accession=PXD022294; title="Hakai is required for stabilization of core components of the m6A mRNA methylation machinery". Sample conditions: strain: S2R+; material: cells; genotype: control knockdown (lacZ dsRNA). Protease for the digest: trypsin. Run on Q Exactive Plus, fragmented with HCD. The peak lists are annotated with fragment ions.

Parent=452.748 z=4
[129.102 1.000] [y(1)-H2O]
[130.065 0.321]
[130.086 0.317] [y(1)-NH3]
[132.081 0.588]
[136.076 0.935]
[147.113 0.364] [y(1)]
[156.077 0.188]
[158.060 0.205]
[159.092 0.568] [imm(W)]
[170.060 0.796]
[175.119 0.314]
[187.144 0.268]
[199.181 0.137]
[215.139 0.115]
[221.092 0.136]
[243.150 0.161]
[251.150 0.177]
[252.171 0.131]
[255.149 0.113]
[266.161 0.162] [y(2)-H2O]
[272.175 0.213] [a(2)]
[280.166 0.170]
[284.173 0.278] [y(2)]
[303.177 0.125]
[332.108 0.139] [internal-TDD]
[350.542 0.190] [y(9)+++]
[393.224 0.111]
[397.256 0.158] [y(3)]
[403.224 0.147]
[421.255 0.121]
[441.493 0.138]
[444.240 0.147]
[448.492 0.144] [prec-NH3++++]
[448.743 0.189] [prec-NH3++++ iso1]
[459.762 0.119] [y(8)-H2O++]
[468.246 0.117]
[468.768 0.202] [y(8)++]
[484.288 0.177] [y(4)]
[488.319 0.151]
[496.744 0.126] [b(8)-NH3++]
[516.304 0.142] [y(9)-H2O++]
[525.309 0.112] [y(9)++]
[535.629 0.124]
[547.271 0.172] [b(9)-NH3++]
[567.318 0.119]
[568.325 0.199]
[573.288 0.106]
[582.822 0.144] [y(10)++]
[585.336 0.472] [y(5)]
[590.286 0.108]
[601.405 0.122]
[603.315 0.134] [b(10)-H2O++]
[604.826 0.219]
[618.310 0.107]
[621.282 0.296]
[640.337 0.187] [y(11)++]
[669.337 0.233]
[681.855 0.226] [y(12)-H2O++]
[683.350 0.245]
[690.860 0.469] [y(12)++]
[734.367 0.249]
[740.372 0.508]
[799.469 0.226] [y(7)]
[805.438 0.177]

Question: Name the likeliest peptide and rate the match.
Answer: WLKTDDIHTLTSLHK - near certain, 99%

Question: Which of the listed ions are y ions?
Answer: y1, y2, y3, y4, y5, y7, y8, y9, y10, y11 and y12.

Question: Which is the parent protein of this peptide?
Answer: Rho GTPase activating protein at 18B, isoform C (RhoGAP18B, Q9VWL7), residues 1187 to 1201 (not unique: other genes encoding it, 1).